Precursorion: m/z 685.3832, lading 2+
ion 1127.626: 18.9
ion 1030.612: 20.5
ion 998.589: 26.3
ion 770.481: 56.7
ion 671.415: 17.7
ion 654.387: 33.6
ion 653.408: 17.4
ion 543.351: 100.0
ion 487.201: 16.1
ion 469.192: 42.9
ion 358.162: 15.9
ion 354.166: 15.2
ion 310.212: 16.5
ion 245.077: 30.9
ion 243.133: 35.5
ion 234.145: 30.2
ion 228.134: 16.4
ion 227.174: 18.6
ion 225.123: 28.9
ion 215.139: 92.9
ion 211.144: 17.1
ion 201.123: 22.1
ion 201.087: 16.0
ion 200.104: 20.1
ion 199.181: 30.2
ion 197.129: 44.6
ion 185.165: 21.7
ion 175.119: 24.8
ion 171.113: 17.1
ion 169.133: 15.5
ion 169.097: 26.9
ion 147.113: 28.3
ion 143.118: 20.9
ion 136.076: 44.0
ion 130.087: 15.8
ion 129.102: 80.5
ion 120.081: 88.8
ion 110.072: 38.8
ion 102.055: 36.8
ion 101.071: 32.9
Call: ELEDIVQPLVSK
Estimated confidence: 99%
PTMs: none
Formula: C61H104N14O21
Precursor error: +1.3 ppm
Intensity explained: 64%
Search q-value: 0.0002
Residues the ladder does not order: E1-L2, P8-V10
Peaks accounted for:
Imm-Q	101.071
a(1)	102.055
y(1)-H2O	129.102
y(1)-NH3	130.087
y(1)	147.113
int PL	211.144
a(2)	215.139
b(2)-H2O	225.123
int VQ	228.134
y(2)	234.145
b(2)	243.133
int ED	245.077
int PLV	310.212
b(3)-H2O	354.166
int LED	358.162
b(4)-H2O	469.192
b(4)	487.201
y(5)	543.351
y(6)-H2O	653.408
y(6)-NH3	654.387
y(6)	671.415
y(7)	770.481
y(9)	998.589
y(10)	1127.626

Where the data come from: The analysed material came from Pocillopora acuta. Sample conditions: material: whole larvae (pool of 10); time: planula larva. The protease here was trypsin. Precursors were fragmented using HCD; instrument: Q Exactive HF.